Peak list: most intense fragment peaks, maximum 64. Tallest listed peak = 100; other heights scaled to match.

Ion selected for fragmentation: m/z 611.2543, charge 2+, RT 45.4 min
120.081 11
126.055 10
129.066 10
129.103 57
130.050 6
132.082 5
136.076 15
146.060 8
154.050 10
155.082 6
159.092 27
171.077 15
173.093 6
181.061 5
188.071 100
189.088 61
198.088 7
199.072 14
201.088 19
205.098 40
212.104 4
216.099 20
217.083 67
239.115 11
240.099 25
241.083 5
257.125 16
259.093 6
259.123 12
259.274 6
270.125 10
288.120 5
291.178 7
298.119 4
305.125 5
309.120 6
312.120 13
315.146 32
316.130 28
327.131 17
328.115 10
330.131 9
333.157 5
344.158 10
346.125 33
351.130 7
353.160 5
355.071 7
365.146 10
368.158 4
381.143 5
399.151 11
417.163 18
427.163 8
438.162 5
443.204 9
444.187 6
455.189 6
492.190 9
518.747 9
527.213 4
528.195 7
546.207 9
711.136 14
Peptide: SEEAESQQQW
Confidence: very high, 99%
Formula: C50H72N14O22
Monoisotopic mass: 1220.4946 Da
Share of listed intensity explained: 43%
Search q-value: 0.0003
Protein: Spectrin beta chain, non-erythrocytic 1 (SPTBN1, Q01082)
Fragment ions:
Imm-W	159.092
a2	189.088
b2-H2O	199.072
y1	205.098
b2	217.083
internal-AES	288.120
internal-EEA-H2O	312.120
y2-H2O	315.146
y2-NH3	316.130
b3-H2O	328.115
internal-EEA	330.131
y2	333.157
internal-SQQ	344.158
b3	346.125
b4-H2O	399.151
b4	417.163
y3-H2O	443.204
y3-NH3	444.187
b5-H2O	528.195
b5	546.207

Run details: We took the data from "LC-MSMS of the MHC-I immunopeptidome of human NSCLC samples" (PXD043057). The biological source of the sample is Homo sapiens. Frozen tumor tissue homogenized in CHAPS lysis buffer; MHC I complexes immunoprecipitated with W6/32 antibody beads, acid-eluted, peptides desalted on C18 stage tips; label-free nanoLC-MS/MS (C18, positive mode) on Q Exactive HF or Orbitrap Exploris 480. Sample details: material: lung tumor tissue; clinical group: non-small cell lung carcinoma; extract: MHC class I immunoprecipitation (W6/32), eluted peptides. The experiment did not involve protease digestion of the sample.